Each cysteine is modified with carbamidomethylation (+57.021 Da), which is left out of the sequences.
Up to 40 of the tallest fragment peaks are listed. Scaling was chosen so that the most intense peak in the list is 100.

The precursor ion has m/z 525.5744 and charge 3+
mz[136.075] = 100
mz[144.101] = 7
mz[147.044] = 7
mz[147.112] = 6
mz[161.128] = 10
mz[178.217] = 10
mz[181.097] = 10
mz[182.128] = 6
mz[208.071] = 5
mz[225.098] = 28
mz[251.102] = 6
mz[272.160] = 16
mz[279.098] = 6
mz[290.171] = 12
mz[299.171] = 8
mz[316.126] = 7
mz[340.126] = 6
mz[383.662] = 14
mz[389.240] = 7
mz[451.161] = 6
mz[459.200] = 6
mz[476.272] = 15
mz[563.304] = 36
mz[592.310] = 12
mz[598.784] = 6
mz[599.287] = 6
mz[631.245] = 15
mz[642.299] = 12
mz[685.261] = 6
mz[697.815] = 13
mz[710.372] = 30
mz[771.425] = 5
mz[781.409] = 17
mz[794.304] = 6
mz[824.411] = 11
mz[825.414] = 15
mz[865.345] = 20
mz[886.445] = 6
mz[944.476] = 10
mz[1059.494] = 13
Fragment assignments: 147.112: y1+, 290.171: y2+, 389.240: y3+, 476.272: y4+, 563.304: y5+, 710.372: y6+, 781.409: y7+, 944.476: y8+, 1059.494: y9+, 598.784: y10++, 642.299: y11++, 631.245: b5+, 316.126: b5++, 794.304: b6+, 865.345: b7+, 272.160: y2-H2O+, 697.815: y12-NH3++, 225.098: int SH, 251.102: int DY-CO, 279.098: int DY, 340.126: int SHD, 136.075: imm(Y), 599.287: y10++ isotope
Candidate: YQSHDYAFSSVE[Methyl]K
Certainty: moderate
Close rivals: YQSHDYAFSSVEK[Methyl] [very low]
The fragments leave the site open.
Protein match: Prenylcysteine oxidase 1 (PCYOX1, Q9UHG3)

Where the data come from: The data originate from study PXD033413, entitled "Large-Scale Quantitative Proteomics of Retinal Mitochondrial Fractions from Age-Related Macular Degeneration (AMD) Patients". organism=Homo sapiens. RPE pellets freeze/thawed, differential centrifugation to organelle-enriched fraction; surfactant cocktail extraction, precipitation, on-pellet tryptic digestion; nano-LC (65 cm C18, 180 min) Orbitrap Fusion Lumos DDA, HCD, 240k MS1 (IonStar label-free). Recorded for this sample: material: retinal pigment epithelium, organelle-enriched fraction; clinical group: early AMD (Minnesota Grading System stage 2). The protein sample was treated with trypsin for digestion. Analysis was carried out on Orbitrap Fusion Lumos.